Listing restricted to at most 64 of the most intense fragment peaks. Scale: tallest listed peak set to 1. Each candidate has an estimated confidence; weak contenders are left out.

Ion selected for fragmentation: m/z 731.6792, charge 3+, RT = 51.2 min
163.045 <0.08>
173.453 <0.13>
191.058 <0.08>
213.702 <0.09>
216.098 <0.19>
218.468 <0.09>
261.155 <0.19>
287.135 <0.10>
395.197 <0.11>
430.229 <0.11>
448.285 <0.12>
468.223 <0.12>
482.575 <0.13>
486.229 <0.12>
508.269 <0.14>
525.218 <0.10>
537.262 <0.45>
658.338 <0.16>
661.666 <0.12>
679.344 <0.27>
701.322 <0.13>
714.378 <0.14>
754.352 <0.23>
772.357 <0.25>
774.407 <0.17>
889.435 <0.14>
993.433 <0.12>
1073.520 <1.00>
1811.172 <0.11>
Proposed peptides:
- SQAGAAGSAAYGQPSDSAQQVNK	strong, 90%
Calculated mass: 2192.0094 Da
Precursor mass error: +2.9 ppm
Share of listed intensity explained: 60%
Cleavages seen: 9 of 22
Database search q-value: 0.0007
Source protein: ABC transporter, ATP-binding protein (CLOSTASPAR_06478, C0DB23)
Species: [Clostridium] asparagiforme
Measured neutral mass: 2192.016 Da
Residues whose order the peaks leave open: S1-Q2, G4-A6, G7-A9, Y11-Q13, P14-S15, S17-V21, N22-K23
Ions assigned: y2 = 261.155, y7 = 774.407, y8 = 889.435, y10 = 1073.520, y10²⁺ = 537.262, b2 = 216.098, b3 = 287.135, b6 = 486.229, b9 = 701.322, b10 = 772.357, b6-H2O = 468.223, b10-H2O = 754.352

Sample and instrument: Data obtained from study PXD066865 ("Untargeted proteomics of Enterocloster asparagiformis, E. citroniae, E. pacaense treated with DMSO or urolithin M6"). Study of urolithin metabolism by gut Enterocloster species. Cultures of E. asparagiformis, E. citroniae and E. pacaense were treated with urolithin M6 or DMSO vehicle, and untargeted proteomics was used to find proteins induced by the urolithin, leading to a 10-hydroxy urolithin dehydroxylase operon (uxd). Recorded for this sample: material: cell lysate; treatment: vehicle (DMSO); time: 4 h. The proteins had been digested by trypsin. Measured on Orbitrap Fusion.